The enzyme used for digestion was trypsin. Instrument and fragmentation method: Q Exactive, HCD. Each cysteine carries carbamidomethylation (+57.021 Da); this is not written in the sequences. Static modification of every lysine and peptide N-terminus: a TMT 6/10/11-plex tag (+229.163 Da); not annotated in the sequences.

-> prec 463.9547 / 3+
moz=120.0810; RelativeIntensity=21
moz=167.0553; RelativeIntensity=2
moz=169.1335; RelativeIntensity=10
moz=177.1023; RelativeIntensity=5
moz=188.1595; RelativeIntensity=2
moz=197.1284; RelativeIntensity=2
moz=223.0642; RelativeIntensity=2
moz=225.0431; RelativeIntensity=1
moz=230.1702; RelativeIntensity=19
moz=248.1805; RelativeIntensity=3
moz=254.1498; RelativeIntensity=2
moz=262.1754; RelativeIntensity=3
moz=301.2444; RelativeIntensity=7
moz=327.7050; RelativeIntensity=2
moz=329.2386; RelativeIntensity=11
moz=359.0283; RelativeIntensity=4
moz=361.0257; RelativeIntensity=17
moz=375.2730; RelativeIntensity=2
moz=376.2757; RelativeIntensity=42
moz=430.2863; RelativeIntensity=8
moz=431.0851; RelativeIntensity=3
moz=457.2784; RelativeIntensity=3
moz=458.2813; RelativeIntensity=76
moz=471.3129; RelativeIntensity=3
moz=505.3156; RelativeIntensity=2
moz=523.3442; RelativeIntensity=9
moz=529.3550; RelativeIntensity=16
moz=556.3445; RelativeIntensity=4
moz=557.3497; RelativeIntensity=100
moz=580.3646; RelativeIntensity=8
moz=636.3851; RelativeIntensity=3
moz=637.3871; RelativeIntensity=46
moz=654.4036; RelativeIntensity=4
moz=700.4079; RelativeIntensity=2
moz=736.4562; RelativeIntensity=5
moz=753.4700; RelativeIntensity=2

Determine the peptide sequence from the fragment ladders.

A precursor at m/z 463.9547 with charge 3+ means a neutral mass of 1388.842 Da.

Reading the y ions from the C-terminus, with water plus a proton (19.018) as the start:
y1 376.2757: +357.2579 = K(+229.16)
y2 523.3442: +147.0685 = F
y3 580.3646: +57.0204 = G
y4 637.3871: +57.0225 = G
y5 736.4562: +99.0691 = V
Step from the last y ion to MH+: 653.39 = an open gap

b ions read from the N-terminal end; the starting point is a proton (1.007):
b1 329.2386: +328.2313 = V with the terminal +229.16
b2 458.2813: +129.0427 = E
b3 557.3497: +99.0684 = V
b4 654.4036: +97.0539 = P
b5 753.4700: +99.0664 = V

Sequence matched: VEVPVGGFK (theoretical mass 1388.843 Da).

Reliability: firm, 99%
Interpreted peaks: 557.3497 = b3+; 458.2813 = b2+; 637.3871 = y4+; 376.2757 = y1+; 120.0810 = imm(F); 230.1702 = whole tag; 529.3550 = a3+; 329.2386 = b1+; 169.1335 = VP-CO internal; 523.3442 = y2+; 580.3646 = y3+; 430.2863 = a2+; 301.2444 = a1+; 736.4562 = y5+; 654.4036 = b4+; 262.1754 = y2++; 753.4700 = b5+; 254.1498 = PVG internal; 197.1284 = VP internal